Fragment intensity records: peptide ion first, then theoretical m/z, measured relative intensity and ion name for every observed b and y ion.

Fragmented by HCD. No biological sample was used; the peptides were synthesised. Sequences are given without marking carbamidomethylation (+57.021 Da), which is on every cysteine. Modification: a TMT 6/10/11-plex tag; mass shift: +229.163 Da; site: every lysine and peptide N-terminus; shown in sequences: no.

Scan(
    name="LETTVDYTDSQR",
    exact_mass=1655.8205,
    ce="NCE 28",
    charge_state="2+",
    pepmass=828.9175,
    ms2={175.12: (18, "y1"), 343.25: (32, "b1"), 390.21: (100, "y3"), 472.30: (32, "b2"), 505.24: (4, "y4"), 573.34: (11, "b3"), 674.39: (14, "b4"), 769.35: (82, "y6"), 773.46: (14, "b5"), 884.37: (11, "y7"), 888.49: (86, "b6"), 983.44: (7, "y8"), 1051.55: (7, "b7"), 1084.49: (7, "y9"), 1152.60: (4, "b8"), 1185.54: (18, "y10"), 1267.63: (57, "b9"), 1314.58: (21, "y11"), 1354.66: (4, "b10"), 1482.72: (4, "b11")}
)

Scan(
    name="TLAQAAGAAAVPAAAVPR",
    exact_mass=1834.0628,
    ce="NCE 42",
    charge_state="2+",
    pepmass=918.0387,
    ms2={175.12: (22, "y1"), 272.17: (55, "y2"), 331.22: (100, "b1"), 371.24: (7, "y3"), 442.28: (8, "y4"), 444.30: (67, "b2"), 513.31: (5, "y5"), 515.34: (52, "b3"), 584.35: (3, "y6"), 643.40: (43, "b4"), 681.40: (23, "y7"), 714.43: (21, "b5"), 780.47: (5, "y8"), 785.47: (11, "b6"), 842.49: (13, "b7"), 851.51: (5, "y9"), 913.53: (10, "b8"), 922.55: (6, "y10"), 984.57: (13, "b9"), 993.58: (4, "y11"), 1050.61: (11, "y12"), 1055.60: (10, "b10"), 1121.64: (12, "y13"), 1154.67: (4, "b11"), 1192.68: (10, "y14"), 1320.74: (5, "y15"), 1391.78: (7, "y16"), 1504.86: (4, "y17")}
)

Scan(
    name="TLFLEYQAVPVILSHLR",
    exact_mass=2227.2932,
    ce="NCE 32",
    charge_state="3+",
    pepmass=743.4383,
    ms2={175.12: (1, "y1"), 369.73: (2, "y6++"), 425.26: (1, "y3"), 444.30: (2, "b2"), 467.80: (20, "y8++"), 512.29: (5, "y4"), 517.33: (2, "y9++"), 591.37: (10, "b3"), 625.38: (7, "y5"), 704.45: (15, "b4"), 738.46: (11, "y6"), 833.50: (64, "b5"), 837.53: (4, "y7"), 934.58: (100, "y8"), 996.56: (13, "b6"), 1033.65: (7, "y9"), 1104.69: (8, "y10"), 1124.62: (6, "b7"), 1195.66: (14, "b8"), 1232.75: (2, "y11"), 1294.72: (7, "b9")}
)

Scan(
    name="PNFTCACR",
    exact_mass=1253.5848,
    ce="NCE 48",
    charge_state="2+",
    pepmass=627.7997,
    ms2={175.12: (100, "y1"), 327.22: (3, "b1"), 335.15: (20, "y2"), 406.19: (19, "y3"), 441.27: (89, "b2"), 566.22: (17, "y4"), 588.33: (47, "b3"), 667.27: (13, "y5"), 689.38: (30, "b4"), 814.33: (10, "y6"), 849.41: (14, "b5"), 920.45: (2, "b6"), 928.38: (4, "y7")}
)

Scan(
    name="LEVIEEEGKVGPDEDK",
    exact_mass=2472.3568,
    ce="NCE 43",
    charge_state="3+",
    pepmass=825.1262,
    ms2={343.25: (40, "b1"), 376.28: (43, "y1"), 472.30: (100, "b2"), 491.30: (9, "y2"), 571.37: (41, "b3"), 620.35: (14, "y3"), 673.39: (3, "y8++"), 684.45: (16, "b4"), 735.37: (3, "y4"), 743.43: (2, "b9++"), 813.49: (13, "b5"), 832.42: (6, "y5"), 889.45: (12, "y6"), 942.53: (8, "b6"), 988.51: (4, "y7"), 1071.58: (5, "b7"), 1128.60: (3, "b8")}
)

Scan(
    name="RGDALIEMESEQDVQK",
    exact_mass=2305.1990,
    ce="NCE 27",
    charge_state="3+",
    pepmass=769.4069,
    ms2={252.67: (3, "y2++"), 279.66: (17, "b3++"), 302.21: (2, "y3++"), 315.18: (2, "b4++"), 371.72: (7, "b5++"), 376.28: (45, "y1"), 386.27: (2, "b1"), 423.75: (5, "y5++"), 428.27: (14, "b6++"), 492.79: (44, "b7++"), 504.33: (75, "y2"), 531.79: (1, "y7++"), 558.31: (28, "b8++"), 603.40: (43, "y3"), 622.83: (57, "b9++"), 661.83: (1, "y9++"), 666.34: (28, "b10++"), 718.43: (50, "y4"), 730.87: (48, "b11++"), 742.44: (7, "b5"), 794.90: (40, "b12++"), 846.49: (31, "y5"), 852.41: (100, "b13++"), 855.52: (10, "b6"), 901.94: (31, "b14++"), 965.97: (15, "b15++"), 975.53: (12, "y6"), 984.57: (14, "b7"), 1062.56: (21, "y7"), 1115.61: (5, "b8"), 1191.61: (8, "y8"), 1244.65: (8, "b9"), 1322.65: (6, "y9"), 1331.68: (3, "b10"), 1451.69: (3, "y10"), 1460.73: (7, "b11"), 1588.78: (1, "b12"), 1748.89: (1, "y13")}
)

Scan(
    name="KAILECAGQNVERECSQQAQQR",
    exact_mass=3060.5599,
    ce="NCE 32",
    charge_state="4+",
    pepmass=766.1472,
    ms2={175.12: (31, "y1"), 294.22: (13, "b1++"), 303.18: (5, "y2"), 329.74: (44, "b2++"), 386.28: (100, "b3++"), 431.24: (8, "y3"), 442.82: (56, "b4++"), 502.27: (10, "y4"), 507.34: (64, "b5++"), 587.36: (38, "b6++"), 622.88: (41, "b7++"), 630.33: (13, "y5"), 643.36: (10, "b13+++"), 645.80: (31, "y10++"), 651.39: (18, "b8++"), 658.47: (5, "b2"), 686.38: (8, "b14+++"), 710.32: (8, "y11++"), 715.42: (23, "b9++"), 739.72: (8, "b15+++"), 759.86: (8, "y12++"), 768.73: (8, "b16+++"), 771.55: (5, "b3"), 772.44: (18, "b10++"), 811.42: (10, "b17+++"), 816.88: (15, "y13++"), 821.97: (13, "b11++"), 845.42: (10, "y7"), 877.78: (8, "b19+++"), 880.91: (5, "y14++"), 886.49: (8, "b12++"), 909.42: (28, "y15++"), 920.47: (3, "b20+++"), 963.16: (5, "b21+++"), 1005.45: (5, "y8"), 1013.68: (8, "b5"), 1024.95: (28, "y17++"), 1089.47: (18, "y18++"), 1134.50: (5, "y9"), 1146.02: (28, "y19++"), 1202.56: (8, "y20++"), 1238.08: (5, "y21++")}
)

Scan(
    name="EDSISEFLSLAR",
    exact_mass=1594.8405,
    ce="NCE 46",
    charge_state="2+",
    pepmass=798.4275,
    ms2={175.12: (100, "y1"), 246.16: (15, "y2"), 359.21: (26, "b1"), 446.27: (18, "y4"), 474.24: (81, "b2"), 559.36: (7, "y5"), 561.27: (67, "b3"), 674.36: (38, "b4"), 706.42: (20, "y6"), 761.39: (41, "b5"), 890.43: (71, "b6"), 922.50: (9, "y8"), 1037.50: (20, "b7"), 1122.62: (15, "y10"), 1150.58: (3, "b8"), 1237.64: (6, "y11")}
)

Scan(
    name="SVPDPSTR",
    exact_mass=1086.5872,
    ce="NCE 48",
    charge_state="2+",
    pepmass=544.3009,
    ms2={175.12: (29, "y1"), 276.17: (5, "y2"), 317.20: (48, "b1"), 363.20: (3, "y3"), 416.27: (27, "b2"), 460.25: (100, "y4"), 513.32: (2, "b3"), 628.35: (26, "b4"), 672.33: (1, "y6")}
)